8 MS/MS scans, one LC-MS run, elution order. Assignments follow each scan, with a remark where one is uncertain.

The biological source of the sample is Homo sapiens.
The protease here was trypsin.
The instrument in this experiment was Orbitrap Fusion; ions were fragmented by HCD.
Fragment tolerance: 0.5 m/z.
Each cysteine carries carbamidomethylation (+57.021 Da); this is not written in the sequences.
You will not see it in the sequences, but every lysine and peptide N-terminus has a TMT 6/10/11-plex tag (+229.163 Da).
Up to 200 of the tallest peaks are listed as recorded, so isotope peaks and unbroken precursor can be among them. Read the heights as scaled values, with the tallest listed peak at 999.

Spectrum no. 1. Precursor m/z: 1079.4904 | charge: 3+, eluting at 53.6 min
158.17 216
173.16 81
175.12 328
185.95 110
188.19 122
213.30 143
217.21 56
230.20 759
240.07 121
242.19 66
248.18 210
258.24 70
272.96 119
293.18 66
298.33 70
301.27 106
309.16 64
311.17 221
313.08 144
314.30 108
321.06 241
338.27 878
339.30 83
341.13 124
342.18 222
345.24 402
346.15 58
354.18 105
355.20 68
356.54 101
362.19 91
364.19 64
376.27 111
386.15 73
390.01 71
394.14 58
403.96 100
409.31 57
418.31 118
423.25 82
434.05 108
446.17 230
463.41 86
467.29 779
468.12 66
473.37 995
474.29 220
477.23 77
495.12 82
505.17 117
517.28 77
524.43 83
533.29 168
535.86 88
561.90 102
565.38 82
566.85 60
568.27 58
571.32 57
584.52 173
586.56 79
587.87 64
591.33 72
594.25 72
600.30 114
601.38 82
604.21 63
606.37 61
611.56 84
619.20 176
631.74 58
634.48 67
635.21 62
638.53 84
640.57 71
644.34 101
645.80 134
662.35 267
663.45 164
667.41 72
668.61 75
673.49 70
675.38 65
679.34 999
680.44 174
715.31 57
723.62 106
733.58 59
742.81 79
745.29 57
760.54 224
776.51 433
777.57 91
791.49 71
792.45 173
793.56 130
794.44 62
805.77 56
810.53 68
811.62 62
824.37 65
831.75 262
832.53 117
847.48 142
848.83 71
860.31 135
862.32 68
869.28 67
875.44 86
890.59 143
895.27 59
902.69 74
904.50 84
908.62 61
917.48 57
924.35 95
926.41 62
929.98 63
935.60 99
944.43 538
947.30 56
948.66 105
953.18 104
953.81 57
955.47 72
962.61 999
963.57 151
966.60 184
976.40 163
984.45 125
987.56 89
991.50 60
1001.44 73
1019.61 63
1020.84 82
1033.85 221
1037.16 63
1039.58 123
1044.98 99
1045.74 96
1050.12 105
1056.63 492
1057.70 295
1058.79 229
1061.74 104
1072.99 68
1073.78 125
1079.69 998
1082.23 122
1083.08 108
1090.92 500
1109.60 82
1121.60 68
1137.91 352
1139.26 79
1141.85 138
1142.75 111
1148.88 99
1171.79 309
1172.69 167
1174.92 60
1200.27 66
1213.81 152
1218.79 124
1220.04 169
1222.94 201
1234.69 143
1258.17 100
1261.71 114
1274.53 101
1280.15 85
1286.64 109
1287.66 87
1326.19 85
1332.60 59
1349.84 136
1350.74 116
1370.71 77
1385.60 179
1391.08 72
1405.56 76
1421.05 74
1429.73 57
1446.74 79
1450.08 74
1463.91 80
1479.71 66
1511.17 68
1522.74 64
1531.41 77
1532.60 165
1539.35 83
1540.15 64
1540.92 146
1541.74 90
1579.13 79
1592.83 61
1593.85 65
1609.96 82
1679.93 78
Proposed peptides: {"DTSENADGQSDENKDDYTIPDEYR as its M+1 isotope": 0.75, "DTSENADGQ(deam)SDENKDDYTIPDEYR": 0.10, "DTSENADGQSDEN(deam)KDDYTIPDEYR": 0.05}
Precursor neutral mass: 3235.449 Da (M+1 peak)
Peak labels, taking the likeliest candidate: y1-NH3 (158.17), y1 (175.12), y2 (338.27), b1 (345.24), a2 (418.31), b2 (446.17), y3 (467.29), y3 13C (468.12), b3 (533.29), b4 or y5-NH3 (662.35), y5 (679.34), y5 13C (680.44), b5 (776.51), b5 13C (777.57), y6 (792.45), b6 (847.48), y7-H2O (875.44), y13++ or b7-H2O (944.43), b7 (962.61), b7 13C (963.57), b8 (1019.61), y8-NH3 (1039.58), y15++ (1044.98), y8 (1056.63), y8 13C (1057.70), b16++ (1090.92), y17++ (1137.91), y9 or b17++ (1171.79), b18++ (1222.94), b10 (1234.69), y10 (1286.64), b11-NH3 (1332.60), b23++ (1531.41), b13 (1592.83), b13 13C (1593.85)

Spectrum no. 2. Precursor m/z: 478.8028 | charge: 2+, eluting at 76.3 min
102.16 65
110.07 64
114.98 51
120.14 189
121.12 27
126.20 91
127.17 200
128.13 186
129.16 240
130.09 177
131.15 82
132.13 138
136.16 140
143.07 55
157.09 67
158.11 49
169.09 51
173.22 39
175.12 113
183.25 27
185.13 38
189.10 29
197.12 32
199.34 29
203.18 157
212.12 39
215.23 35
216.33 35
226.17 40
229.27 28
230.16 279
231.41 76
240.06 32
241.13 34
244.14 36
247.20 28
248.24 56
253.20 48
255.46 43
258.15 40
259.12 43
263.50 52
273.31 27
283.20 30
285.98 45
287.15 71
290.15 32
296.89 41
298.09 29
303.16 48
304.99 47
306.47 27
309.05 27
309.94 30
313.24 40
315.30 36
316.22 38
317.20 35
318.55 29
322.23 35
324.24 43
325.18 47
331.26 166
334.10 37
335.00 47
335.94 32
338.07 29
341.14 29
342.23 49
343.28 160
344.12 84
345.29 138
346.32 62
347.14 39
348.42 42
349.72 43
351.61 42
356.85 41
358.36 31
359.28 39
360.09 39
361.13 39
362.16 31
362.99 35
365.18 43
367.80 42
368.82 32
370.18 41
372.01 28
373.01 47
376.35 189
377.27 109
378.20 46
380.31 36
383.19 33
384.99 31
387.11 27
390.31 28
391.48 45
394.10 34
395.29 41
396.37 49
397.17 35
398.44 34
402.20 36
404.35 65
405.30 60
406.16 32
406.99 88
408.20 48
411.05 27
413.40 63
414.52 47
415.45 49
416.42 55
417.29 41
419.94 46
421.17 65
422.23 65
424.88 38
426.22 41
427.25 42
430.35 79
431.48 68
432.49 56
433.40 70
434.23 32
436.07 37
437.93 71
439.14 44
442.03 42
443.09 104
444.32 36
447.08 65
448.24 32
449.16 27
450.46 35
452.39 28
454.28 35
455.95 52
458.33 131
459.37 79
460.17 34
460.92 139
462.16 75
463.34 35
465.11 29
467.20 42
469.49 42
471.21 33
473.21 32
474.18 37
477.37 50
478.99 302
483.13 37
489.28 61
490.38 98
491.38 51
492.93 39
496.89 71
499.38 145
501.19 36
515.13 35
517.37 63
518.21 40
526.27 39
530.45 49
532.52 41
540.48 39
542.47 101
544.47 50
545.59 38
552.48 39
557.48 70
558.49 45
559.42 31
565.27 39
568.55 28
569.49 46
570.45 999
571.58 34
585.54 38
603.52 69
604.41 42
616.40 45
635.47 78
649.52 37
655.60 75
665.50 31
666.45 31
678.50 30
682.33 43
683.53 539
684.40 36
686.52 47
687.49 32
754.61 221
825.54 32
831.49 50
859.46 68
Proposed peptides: {"TPAALAAL": 0.99}
Elemental formula: C41[13C]4H78N9[15N]O12
Precursor neutral mass: 955.591 Da
Peak labels: y1 (132.13), y2 (203.18), b1 (331.26), y5 (458.33), b3 (499.38), b4 (570.45), b4 13C (571.58), b5 (683.53), b5 13C (684.40), b6 (754.61), b7 (825.54)

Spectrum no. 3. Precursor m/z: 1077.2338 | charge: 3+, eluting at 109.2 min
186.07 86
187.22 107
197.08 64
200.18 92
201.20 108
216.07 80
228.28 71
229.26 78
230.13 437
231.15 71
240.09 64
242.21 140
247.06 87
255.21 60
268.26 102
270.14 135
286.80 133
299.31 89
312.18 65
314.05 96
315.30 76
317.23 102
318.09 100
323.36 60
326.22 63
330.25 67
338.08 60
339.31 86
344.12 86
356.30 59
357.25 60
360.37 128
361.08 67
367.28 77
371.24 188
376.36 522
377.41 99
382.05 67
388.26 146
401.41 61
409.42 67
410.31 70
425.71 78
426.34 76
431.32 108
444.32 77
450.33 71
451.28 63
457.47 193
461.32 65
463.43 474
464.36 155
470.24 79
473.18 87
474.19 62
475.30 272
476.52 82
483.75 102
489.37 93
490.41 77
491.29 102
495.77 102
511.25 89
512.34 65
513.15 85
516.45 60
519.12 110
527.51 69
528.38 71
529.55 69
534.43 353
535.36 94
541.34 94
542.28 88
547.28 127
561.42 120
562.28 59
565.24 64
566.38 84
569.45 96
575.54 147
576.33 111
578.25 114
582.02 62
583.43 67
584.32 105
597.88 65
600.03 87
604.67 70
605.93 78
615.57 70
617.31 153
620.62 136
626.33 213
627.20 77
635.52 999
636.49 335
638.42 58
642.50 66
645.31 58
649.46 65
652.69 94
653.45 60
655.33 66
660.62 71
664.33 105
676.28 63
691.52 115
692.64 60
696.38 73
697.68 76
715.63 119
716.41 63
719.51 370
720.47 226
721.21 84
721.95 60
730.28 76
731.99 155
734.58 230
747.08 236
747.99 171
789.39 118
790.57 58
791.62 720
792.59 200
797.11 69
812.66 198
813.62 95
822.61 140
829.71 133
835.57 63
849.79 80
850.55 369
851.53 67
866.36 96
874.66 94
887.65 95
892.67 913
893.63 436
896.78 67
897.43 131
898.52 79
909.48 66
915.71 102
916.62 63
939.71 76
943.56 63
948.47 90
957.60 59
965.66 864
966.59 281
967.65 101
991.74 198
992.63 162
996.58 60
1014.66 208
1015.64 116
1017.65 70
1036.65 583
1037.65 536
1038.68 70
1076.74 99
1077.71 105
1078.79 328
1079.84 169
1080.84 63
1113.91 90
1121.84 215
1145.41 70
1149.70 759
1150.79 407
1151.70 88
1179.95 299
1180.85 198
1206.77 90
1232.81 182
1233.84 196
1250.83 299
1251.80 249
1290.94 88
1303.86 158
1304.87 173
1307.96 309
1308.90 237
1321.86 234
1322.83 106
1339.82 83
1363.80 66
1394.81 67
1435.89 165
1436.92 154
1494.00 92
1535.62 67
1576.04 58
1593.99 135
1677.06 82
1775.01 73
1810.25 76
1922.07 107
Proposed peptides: {"GTSPFMDALTANGTTNIQTSVTGVTASK as its M+1 isotope": 0.98}
Elemental formula: C132[13C]8H232N34[15N]2O48S
Precursor neutral mass: 3228.680 Da (M+1 peak)
Peak labels: a2 (360.37), y1 (376.36), y1 13C (377.41), y2 (463.43), y2 13C (464.36), b3 (475.30), y3-H2O (516.45), y3 (534.43), y3 13C (535.36), y4 (635.52), y4 13C (636.49), a5 (691.52), b5 (719.51), b5 13C (720.47), y5 (734.58), y6 (791.62), y6 13C (792.59), a6 (822.61), b6 (850.55), b6 13C (851.53), y7-H2O (874.66), y7 (892.67), y7 13C (893.63), b7 (965.66), b7 13C (966.59), y8 (991.74), b8 (1036.65), b9 (1149.70), b9 13C (1150.79), y10 (1179.95), y10 13C (1180.85), b10 (1250.83), b10 13C (1251.80), y11 (1307.96), y11 13C (1308.90), b11 (1321.86), b11 13C (1322.83), b12 (1435.89), b12 13C (1436.92), b14 (1593.99), b17 (1922.07)

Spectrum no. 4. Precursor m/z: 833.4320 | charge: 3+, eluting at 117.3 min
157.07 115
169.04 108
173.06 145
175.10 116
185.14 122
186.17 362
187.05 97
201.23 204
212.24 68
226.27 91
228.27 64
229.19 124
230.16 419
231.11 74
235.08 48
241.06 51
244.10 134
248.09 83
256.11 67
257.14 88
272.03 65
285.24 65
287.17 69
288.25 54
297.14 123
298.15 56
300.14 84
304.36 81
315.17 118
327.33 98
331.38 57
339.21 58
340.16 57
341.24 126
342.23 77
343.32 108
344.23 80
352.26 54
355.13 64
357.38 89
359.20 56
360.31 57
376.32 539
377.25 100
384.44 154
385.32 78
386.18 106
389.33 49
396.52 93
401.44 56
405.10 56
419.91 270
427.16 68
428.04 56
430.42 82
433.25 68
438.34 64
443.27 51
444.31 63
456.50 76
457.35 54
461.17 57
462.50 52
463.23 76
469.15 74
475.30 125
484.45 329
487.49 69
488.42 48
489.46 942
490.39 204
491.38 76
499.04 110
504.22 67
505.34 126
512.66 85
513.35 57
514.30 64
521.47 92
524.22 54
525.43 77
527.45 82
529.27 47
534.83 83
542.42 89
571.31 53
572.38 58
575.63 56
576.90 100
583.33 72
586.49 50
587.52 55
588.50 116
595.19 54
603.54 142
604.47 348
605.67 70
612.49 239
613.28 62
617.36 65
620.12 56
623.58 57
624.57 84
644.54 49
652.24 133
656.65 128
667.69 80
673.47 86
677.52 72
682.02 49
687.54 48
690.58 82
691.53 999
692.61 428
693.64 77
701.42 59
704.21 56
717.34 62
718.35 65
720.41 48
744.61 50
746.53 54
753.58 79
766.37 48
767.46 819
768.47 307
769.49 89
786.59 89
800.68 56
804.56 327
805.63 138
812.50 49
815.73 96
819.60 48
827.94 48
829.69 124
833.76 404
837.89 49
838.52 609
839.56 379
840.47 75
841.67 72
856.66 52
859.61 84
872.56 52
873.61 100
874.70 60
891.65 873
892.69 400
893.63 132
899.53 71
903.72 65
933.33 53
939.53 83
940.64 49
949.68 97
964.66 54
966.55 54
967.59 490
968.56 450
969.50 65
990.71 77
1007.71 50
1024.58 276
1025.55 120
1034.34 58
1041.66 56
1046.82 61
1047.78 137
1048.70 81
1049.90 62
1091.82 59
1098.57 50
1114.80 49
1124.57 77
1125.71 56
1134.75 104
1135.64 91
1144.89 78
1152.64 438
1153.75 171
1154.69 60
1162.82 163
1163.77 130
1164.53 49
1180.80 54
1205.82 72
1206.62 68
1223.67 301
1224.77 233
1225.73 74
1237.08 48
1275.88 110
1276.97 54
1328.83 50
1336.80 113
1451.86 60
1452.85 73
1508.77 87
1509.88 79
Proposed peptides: {"GW(diox)FDAEGQALDGVSISDLK": 0.90}
Elemental formula: C105[13C]8H174N24[15N]2O37
Precursor neutral mass: 2497.274 Da
Peak labels: y1 (376.32), y1 13C (377.25), b6++ (484.45), y2 (489.46), y2 13C (490.39), b2 (505.34), y3-H2O (586.49), b9-H2O++ (603.54), y3 (604.47), b9++ (612.49), y4-H2O (673.47), y4 (691.53), y4 13C (692.61), b4 (767.46), b4 13C (768.47), y5-H2O (786.59), y5 (804.56), y5 13C (805.63), b5 (838.52), b5 13C (839.56), y6-H2O (873.61), y6 (891.65), y6 13C (892.69), b6 (967.59), y7 (990.71), b7 (1024.58), b7 13C (1025.55), y8 (1047.78), y8 13C (1048.70), b8 (1152.64), b8 13C (1153.75), y9 (1162.82), y9 13C (1163.77), b9 (1223.67), b9 13C (1224.77), y10 (1275.88), y10 13C (1276.97), b10 (1336.80), b11 (1451.86), b12 (1508.77), b12 13C (1509.88)

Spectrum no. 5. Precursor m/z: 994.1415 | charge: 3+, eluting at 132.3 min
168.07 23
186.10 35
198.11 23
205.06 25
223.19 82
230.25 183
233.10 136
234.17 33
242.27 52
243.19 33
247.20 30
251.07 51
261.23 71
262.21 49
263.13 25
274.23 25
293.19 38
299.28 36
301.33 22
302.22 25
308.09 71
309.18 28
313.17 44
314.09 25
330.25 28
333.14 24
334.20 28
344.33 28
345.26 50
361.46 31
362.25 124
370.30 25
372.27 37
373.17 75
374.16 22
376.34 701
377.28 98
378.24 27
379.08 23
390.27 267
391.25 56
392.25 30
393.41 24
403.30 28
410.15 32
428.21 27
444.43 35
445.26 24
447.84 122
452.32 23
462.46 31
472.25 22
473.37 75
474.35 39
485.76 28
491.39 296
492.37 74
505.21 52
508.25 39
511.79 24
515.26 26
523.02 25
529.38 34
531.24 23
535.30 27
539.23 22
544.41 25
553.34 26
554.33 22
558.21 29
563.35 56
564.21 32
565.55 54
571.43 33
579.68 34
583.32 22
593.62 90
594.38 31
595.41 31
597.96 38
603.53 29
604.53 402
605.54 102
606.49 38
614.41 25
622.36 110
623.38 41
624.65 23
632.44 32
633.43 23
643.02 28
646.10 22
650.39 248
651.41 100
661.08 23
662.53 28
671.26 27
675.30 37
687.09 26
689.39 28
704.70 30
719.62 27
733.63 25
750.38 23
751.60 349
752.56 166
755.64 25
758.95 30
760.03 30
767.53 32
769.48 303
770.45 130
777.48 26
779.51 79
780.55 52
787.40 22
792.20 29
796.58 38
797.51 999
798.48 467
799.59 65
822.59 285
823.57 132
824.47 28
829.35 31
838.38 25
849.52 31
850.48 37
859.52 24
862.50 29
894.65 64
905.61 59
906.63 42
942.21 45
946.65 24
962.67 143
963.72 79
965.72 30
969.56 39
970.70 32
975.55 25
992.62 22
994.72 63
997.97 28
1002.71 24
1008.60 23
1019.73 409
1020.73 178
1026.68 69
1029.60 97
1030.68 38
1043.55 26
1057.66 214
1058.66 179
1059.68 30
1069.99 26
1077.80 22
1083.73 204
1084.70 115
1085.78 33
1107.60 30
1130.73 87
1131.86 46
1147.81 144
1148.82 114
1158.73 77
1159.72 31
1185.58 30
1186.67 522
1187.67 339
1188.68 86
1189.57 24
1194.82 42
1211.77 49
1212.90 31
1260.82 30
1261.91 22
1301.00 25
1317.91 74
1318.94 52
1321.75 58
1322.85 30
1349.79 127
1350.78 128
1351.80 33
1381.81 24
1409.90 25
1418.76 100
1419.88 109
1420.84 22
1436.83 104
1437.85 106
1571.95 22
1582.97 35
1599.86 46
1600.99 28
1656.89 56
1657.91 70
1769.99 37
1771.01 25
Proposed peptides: {"DW(diox)SFPYEYSYGLQGGM(ox)AFLDK": 0.90}
Elemental formula: C133[13C]8H196N26[15N]2O41S
Precursor neutral mass: 2979.403 Da
Peak labels: b1 (345.26), y1 (376.34), y1 13C (377.28), b5++ (447.84), y2 (491.39), y2 13C (492.37), b2 (563.35), y3 (604.53), y3 13C (605.54), a3 (622.36), b3-H2O (632.44), b3 (650.39), b3 13C (651.41), y4 (751.60), y4 13C (752.56), a4 (769.48), b4-H2O (779.51), b4 (797.51), b4 13C (798.48), y5 (822.59), y5 13C (823.57), y15++ (962.67), y7 (1026.68), a6 (1029.60), b6 (1057.66), b6 13C (1058.66), y8 (1083.73), y8 13C (1084.70), b7 (1186.67), b7 13C (1187.67), y9 (1211.77), y9 13C (1212.90), b8 (1349.79), b8 13C (1350.78), y11 (1381.81), b9-H2O (1418.76), b9-H2O 13C (1419.88), b9 (1436.83), b9 13C (1437.85), b10 (1599.86), b10 13C (1600.99), b11 (1656.89), b11 13C (1657.91), b12 (1769.99), b12 13C (1771.01)

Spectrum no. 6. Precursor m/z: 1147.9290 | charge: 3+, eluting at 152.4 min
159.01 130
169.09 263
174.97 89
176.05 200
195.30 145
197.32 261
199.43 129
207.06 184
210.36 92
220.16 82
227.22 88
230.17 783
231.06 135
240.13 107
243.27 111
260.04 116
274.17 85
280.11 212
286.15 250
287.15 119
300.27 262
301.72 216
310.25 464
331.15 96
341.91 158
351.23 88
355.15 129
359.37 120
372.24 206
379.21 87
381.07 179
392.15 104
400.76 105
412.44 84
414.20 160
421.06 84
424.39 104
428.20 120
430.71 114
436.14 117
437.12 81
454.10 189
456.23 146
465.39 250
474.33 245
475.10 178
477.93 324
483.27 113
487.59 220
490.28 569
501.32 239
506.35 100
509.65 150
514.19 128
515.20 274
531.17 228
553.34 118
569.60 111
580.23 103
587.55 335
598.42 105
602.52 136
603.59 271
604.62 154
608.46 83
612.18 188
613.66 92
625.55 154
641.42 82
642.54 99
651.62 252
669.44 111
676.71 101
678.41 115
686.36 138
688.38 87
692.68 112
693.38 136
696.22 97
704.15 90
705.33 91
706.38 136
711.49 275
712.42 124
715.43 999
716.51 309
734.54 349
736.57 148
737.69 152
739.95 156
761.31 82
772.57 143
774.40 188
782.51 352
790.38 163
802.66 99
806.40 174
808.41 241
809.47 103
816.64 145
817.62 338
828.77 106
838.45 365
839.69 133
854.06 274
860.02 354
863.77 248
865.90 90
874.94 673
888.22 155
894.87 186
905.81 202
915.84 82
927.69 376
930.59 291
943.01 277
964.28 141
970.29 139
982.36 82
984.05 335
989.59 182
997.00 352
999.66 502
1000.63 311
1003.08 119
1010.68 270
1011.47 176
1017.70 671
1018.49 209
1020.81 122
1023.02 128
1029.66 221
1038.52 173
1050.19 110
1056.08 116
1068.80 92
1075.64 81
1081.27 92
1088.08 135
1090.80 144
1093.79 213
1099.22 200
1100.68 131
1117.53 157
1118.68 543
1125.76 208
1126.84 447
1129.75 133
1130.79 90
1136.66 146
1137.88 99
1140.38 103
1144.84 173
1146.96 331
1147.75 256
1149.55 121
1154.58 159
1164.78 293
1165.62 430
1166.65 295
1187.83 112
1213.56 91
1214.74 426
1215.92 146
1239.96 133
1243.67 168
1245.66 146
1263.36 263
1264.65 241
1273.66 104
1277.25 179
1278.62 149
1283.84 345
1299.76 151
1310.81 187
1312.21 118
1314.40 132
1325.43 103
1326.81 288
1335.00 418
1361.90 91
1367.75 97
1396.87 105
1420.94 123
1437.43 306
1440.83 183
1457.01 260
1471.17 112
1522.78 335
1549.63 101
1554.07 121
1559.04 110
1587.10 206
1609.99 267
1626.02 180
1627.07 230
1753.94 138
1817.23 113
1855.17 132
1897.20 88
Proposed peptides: {"EDLQTNSFPVLLTQGLESNDFEMLNK as its M+1 isotope": 0.98}
Elemental formula: C146[13C]8H244N34[15N]2O50S
Precursor neutral mass: 3440.765 Da (M+1 peak)
Peak labels: b1 or y1-NH3 (359.37), b2 (474.33), y2 (490.28), b3 (587.55), y3 (603.59), b4 (715.43), b4 13C (716.51), y4 (734.54), b5 (816.64), b6 (930.59), b7-H2O (999.66), b7-H2O 13C (1000.63), y6 (1010.68), b7 (1017.70), y17++ (1090.80), y7 (1125.76), b8 (1164.78), b9-H2O (1243.67), y9 (1326.81), y12 (1626.02), y13 (1753.94)

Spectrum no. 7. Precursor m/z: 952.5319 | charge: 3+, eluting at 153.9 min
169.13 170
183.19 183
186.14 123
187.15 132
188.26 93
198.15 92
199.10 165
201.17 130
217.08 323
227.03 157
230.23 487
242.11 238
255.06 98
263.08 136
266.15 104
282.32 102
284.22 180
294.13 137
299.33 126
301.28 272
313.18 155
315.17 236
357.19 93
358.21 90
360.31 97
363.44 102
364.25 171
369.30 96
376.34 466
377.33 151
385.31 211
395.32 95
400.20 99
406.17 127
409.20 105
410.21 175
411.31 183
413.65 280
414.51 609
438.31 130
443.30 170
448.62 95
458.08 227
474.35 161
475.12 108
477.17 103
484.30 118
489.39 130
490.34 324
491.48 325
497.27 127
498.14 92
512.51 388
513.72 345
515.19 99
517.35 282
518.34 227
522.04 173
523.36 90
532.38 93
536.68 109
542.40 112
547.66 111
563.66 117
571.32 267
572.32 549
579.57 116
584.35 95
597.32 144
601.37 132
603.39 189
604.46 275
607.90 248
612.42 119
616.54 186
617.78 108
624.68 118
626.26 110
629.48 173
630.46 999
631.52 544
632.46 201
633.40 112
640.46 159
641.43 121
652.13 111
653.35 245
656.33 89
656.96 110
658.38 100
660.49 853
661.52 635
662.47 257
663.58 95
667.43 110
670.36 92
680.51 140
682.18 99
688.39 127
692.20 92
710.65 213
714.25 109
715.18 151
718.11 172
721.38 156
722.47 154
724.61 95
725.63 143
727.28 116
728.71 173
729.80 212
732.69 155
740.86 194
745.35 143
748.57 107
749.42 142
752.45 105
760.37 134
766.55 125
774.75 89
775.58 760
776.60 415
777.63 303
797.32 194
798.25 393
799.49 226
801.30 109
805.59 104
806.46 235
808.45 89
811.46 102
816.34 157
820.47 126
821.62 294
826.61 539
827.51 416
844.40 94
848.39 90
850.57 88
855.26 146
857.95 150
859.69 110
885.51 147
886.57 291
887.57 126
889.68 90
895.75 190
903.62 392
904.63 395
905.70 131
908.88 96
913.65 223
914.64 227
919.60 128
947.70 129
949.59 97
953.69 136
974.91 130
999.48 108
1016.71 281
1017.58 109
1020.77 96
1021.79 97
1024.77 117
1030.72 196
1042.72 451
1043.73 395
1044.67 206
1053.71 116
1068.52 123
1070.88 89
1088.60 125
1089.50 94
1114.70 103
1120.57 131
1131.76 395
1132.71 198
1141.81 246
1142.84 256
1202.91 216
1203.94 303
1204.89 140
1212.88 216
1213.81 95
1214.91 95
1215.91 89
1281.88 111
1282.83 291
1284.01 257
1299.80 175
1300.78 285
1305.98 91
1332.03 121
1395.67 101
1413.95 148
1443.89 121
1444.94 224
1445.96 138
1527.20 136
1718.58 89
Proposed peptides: {"ASELPVSEVASILQADLQN(deam)GLNK": 0.80, "ASELPVSEVASILQADLQNGLN(deam)K": 0.15}
The site of the modification is ambiguous.
Precursor neutral mass: 2854.574 Da
Peak labels, taking the likeliest candidate: b1 (301.28), a2 (360.31), y1 (376.34), y1 13C (377.33), a3 (489.39), y2 (490.34), b3 (517.35), b4-H2O (612.42), b4 (630.46), b4 13C (631.52), y4 (660.49), y5 (775.58), y5 13C (776.60), b6 (826.61), y6-NH3 (886.57), y6-NH3 13C (887.57), y6 (903.62), b7 (913.65), y7 (1016.71), y7 13C (1017.58), b8 (1042.72), y8-NH3 (1114.70), y8 (1131.76), y8 13C (1132.71), b9 (1141.81), b11 (1299.80), y11 (1443.89)

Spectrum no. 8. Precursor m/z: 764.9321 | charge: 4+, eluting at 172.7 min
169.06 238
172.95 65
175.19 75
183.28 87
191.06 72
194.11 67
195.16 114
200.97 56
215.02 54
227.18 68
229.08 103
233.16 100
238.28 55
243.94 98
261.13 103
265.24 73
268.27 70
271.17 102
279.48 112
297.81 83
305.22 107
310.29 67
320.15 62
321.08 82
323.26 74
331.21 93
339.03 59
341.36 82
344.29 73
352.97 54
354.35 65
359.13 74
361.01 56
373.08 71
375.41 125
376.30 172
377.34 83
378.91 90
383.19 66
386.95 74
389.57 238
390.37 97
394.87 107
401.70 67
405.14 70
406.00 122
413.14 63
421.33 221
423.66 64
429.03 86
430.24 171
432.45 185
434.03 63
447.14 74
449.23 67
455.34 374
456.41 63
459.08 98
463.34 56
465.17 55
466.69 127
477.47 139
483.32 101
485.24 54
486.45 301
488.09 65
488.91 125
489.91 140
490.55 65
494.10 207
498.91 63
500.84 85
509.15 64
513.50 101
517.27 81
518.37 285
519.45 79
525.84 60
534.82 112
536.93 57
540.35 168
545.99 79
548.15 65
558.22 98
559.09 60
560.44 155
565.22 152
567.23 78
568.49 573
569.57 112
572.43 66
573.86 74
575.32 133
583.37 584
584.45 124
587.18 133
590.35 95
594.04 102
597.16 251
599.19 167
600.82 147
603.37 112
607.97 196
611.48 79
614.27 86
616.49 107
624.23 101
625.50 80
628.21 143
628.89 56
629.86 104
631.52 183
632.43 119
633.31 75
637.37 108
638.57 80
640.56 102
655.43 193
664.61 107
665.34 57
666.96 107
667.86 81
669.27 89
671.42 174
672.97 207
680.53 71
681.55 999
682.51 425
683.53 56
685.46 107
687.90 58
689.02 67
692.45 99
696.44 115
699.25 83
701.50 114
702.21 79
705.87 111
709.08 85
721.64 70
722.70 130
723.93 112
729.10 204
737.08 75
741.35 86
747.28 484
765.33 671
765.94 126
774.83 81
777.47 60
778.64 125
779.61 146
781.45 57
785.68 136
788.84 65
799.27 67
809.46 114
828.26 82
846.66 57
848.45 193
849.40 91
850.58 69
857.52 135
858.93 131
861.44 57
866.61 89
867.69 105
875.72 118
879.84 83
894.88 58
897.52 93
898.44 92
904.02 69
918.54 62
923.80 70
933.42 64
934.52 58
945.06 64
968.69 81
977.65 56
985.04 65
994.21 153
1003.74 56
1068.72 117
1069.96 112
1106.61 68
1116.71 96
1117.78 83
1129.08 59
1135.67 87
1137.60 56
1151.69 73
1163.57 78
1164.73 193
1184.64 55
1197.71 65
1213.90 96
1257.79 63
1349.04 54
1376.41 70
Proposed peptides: {"GPALLPPPPQM(ox)LAPAFPPPLLLPPPTGD": 0.90}
Elemental formula: C144[13C]4H231N30[15N]O36S
Precursor neutral mass: 3055.699 Da
Peak labels: b3 (455.34), b3 13C (456.41), y5 (486.45), b4 (568.49), b4 13C (569.57), y6 (583.37), y6 13C (584.45), b5 (681.55), b5 13C (682.51), y7 (696.44), b6 (778.64), y8 (809.46), b7 (875.72), y11 (1116.71), y11 13C (1117.78), y12 (1213.90)